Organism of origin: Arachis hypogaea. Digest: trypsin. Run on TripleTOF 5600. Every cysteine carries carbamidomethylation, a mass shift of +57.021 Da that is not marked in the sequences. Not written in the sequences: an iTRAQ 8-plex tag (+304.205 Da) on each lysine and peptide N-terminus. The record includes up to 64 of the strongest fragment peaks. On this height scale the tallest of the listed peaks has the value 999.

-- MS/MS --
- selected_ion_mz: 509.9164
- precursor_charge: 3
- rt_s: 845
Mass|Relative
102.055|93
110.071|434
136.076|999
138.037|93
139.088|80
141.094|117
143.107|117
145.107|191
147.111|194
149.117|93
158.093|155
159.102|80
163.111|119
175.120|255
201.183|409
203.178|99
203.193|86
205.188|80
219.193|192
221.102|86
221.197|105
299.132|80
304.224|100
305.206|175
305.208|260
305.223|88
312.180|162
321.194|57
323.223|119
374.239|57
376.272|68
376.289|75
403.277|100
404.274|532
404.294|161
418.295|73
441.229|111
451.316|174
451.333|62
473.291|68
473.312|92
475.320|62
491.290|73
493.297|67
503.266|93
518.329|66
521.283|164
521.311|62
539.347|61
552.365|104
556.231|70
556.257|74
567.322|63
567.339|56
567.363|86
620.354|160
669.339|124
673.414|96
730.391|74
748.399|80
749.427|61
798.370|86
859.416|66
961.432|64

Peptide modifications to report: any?
No, none.

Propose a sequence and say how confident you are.
VYYELDEHR (confidence 0.99)

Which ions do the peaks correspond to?
y(1) (175.120); y(2) (312.180); y(3) (441.229); y(4) (556.257); y(5) (669.339); y(6) (798.370); y(7) (961.432); b(1) (404.274); b(2) (567.339); y(1)-NH3 (158.093); a(1) (376.289); a(2) (539.347); imm(E) (102.055); imm(H) (110.071); imm(Y) (136.076)

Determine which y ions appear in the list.
y1, y2, y3, y4, y5, y6 and y7.